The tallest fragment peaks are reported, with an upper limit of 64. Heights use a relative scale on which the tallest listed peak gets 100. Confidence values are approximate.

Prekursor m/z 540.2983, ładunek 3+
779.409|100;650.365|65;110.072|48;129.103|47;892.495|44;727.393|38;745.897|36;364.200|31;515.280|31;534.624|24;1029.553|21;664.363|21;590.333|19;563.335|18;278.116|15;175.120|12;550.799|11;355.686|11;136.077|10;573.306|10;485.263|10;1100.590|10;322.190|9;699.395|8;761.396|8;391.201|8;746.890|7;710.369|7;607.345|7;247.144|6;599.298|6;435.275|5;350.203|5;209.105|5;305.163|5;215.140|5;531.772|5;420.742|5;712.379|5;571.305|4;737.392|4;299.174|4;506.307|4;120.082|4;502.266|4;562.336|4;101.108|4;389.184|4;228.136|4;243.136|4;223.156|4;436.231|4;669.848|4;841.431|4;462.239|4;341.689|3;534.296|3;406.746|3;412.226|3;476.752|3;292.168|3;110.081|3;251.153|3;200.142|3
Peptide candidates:
  KYNLAHIESGAIFR | 99%
Elemental formula: C74H115N21O20
Theoretical neutral mass: 1617.8627 Da
Error: +6.4 ppm
Cleavages seen: 13 of 13
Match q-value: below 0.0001
From protein: Adenylate kinase (adk, A0A4P6I2T3)
Residues: 23-36
Neutral mass: 1617.873 Da
Stretches of unproven order: none
Interpreted peaks:
779.409 y7
650.365 y6
110.072 imm H
892.495 y8
727.393 b6
745.897 y13++
364.200 b6++
515.280 y9++
534.624 precursor-NH3+++
1029.553 y9
664.363 y12++
590.333 b5
563.335 y5
278.116 internal YN
175.120 y1
550.799 y10++
355.686 b6-NH3++
136.077 imm Y
573.306 b5-NH3
485.263 b8++
1100.590 y10
322.190 y2
699.395 a6
761.396 y7-H2O
391.201 internal YNL
710.369 b6-NH3
607.345 y11++
435.275 y3
209.105 internal AH
305.163 y2-NH3
215.140 internal IE-CO
420.742 b7++
299.174 internal NLA
506.307 y4
120.082 imm F
502.266 b4-NH3
562.336 a5
101.108 a1
389.184 b3-NH3
228.136 internal NL
243.136 internal IE
223.156 internal HI-CO
436.231 internal NLAH
462.239 internal YNLA
534.296 precursor-H2O+++
412.226 b7-NH3++
476.752 b8-NH3++
292.168 b2
251.153 internal HI
200.142 internal NL-CO

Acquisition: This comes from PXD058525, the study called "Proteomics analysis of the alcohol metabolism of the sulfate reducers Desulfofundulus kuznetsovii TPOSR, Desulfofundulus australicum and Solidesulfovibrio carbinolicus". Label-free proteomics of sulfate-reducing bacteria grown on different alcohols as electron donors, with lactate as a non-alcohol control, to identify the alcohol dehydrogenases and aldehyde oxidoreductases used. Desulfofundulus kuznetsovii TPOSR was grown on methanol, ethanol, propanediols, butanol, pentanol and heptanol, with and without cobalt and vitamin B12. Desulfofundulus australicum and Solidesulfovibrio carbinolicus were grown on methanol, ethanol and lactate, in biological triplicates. Recorded for this sample: material: cells; genotype: wild type; treatment: electron donor: ethanol; dose: 20 mM; medium: sulfate basal medium with cobalt and vitamin B12; time: mid-exponential phase. The proteins had been digested by trypsin. How were the spectra acquired? On Orbitrap Exploris 480, using HCD.